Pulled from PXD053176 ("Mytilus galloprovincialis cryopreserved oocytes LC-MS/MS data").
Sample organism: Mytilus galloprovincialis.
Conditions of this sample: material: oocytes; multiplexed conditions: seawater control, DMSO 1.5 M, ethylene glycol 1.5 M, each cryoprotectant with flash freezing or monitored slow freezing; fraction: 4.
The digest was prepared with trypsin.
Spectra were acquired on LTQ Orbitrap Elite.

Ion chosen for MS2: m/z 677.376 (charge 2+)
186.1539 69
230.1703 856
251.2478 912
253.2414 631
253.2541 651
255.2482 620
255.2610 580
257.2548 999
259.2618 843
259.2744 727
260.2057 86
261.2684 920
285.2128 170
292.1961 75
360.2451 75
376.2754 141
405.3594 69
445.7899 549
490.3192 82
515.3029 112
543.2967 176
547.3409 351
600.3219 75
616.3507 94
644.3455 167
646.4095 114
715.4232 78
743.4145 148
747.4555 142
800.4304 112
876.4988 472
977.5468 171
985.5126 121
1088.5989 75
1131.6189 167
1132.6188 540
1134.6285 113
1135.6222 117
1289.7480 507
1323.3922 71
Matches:
1. (tmt)-M(ox)TETVGNK(tmt) (0.90)
Modifications: a TMT 6/10/11-plex tag on the N-terminus, oxidation on M1 and a TMT 6/10/11-plex tag on K8
Chemical formula: C51[13C]8H102N12[15N]2O19S
Calculated monoisotopic mass: 1352.7375 Da
From protein: Ig-like domain-containing protein (MGAL_10B063123, A0A8B6C7W9)
Position in protein: 71-78
Taxon: Mytilus galloprovincialis
Residues the ladder does not order: none
Annotated peaks: 230.1703: intact tag, 876.4988: y6, 547.3409: y3, 543.2967: b3-CH4SO, 977.5468: y7, 644.3455: b4-CH4SO, 743.4145: b5-CH4SO, 747.4555: y5, 376.2754: y1, 646.4095: y4, 800.4304: b6-CH4SO, 490.3192: y2